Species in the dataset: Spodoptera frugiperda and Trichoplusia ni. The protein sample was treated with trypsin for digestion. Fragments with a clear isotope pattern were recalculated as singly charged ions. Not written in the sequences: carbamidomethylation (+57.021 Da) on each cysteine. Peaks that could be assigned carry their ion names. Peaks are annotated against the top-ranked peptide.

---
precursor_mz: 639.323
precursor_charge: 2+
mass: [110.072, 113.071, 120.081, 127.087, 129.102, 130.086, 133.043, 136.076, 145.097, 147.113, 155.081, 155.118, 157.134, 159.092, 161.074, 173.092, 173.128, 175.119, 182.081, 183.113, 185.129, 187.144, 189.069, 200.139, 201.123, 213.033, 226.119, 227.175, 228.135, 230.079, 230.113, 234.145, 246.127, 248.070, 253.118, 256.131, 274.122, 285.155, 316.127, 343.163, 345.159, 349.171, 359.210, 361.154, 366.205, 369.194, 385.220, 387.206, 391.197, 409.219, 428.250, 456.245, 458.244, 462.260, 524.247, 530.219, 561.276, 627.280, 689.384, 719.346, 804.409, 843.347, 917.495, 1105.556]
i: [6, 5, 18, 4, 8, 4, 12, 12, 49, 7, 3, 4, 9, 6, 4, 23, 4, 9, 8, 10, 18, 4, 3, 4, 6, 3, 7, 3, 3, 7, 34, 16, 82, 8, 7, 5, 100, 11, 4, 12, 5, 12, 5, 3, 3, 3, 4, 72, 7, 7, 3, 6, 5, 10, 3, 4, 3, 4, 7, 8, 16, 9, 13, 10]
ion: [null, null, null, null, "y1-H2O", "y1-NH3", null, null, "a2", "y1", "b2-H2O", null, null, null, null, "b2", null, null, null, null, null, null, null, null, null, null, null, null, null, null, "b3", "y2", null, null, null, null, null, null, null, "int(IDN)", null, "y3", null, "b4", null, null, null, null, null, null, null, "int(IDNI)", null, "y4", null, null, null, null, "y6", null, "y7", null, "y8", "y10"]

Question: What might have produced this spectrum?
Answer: TAGMIDNIIDSK
Probability: 0.99
Also possible: -

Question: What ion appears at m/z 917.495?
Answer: m/z 917.495 is labelled y8, which refers to the last 8 residues (IDNIIDSK), charge 1+.

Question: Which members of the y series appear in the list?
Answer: y1, y2, y3, y4, y6, y7, y8 and y10.

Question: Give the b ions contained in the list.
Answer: b2, b3 and b4.